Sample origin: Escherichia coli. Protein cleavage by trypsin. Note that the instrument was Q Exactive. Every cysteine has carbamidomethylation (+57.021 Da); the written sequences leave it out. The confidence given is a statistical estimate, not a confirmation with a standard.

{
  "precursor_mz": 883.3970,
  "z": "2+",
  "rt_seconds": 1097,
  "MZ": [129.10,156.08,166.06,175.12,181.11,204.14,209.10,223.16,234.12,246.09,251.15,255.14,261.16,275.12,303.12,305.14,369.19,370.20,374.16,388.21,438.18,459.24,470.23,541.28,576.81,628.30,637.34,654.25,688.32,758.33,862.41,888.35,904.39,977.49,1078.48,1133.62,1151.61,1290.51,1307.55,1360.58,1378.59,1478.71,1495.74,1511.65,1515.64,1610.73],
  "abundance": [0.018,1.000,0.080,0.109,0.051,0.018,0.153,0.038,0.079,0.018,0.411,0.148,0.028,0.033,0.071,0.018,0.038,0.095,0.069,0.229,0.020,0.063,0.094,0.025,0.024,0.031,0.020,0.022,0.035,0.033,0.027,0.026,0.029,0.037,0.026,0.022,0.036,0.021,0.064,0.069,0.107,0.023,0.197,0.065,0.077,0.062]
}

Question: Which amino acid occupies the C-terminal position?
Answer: H, that is, histidine.

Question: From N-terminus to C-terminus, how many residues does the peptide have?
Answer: A total of 16 residues.

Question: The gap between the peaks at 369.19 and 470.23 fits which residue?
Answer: The residue matching the gap of 101.04 is threonine (T), residue mass 101.05.

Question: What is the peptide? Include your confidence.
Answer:
  LHHANDTDSFSATNVH (0.99)

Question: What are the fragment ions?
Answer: 156.08 = y1, 181.11 = HA-CO internal, 209.10 = HA internal, 223.16 = a2, 251.15 = b2, 255.14 = y2, 275.12 = HH internal, 369.19 = y3, 370.20 = b3-H2O, 388.21 = b3, 438.18 = HAND internal, 459.24 = b4, 470.23 = y4, 541.28 = y5, 628.30 = y6, 688.32 = b6, 758.33 = y14²⁺, 862.41 = y8, 904.39 = b8, 1078.48 = y10, 1290.51 = y12-NH3, 1307.55 = y12, 1360.58 = y13-H2O, 1378.59 = y13, 1511.65 = b14, 1515.64 = y14, 1610.73 = b15